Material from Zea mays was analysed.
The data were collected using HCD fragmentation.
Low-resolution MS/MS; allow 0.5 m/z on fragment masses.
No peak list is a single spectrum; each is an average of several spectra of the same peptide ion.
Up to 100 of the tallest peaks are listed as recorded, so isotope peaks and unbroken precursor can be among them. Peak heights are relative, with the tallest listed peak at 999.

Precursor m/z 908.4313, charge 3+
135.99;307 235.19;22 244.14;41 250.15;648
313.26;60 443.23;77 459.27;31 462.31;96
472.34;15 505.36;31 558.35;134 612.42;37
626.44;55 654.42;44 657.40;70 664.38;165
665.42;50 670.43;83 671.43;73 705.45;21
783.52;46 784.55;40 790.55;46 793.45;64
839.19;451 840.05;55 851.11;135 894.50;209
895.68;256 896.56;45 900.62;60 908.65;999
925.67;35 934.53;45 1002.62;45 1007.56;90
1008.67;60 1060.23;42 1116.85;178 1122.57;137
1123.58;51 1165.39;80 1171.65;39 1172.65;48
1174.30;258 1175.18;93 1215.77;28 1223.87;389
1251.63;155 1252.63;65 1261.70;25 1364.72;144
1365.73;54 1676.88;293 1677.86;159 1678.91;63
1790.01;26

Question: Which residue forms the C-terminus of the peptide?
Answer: Arginine, written R.

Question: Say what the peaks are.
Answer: 462.31 y3 +WTR, 793.45 y6 +ESD, 894.50 y7 +T, 1007.56 y8 +I, 1122.57 y9 +D, 1251.63 y10 +E, 626.44 y10^2+, 1364.72 y11 +L, 790.55 y13^2+ +SK, 1676.88 y14 +P, 839.19 y14^2+, 1790.01 y15 +L, 895.68 y15^2+, 1116.85 y20^2+, 1174.30 y21^2+ +D, 1223.87 y22^2+ +V, 934.53 b9, 1165.39 y21-H2O^2+, 1215.77 b22-H2O^2+, 250.15 a2, 664.38 y5 or b6, 135.99 imm(Y), 1008.67 y8 13C, 1123.58 y9 13C, 1252.63 y10 13C, 1365.73 y11 13C, 1677.86 y14 13C

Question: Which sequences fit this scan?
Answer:
1. NYVDDGGNVLPSKLEDITESDWTR, 99%

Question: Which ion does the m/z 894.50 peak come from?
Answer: At m/z 894.50: y7, corresponding to the last 7 residues (TESDWTR), charge 1+.

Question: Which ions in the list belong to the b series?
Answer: b9.

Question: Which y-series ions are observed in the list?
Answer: y3, y6, y7, y8, y9, y10, y11, y13, y14, y15, y20, y21 and y22.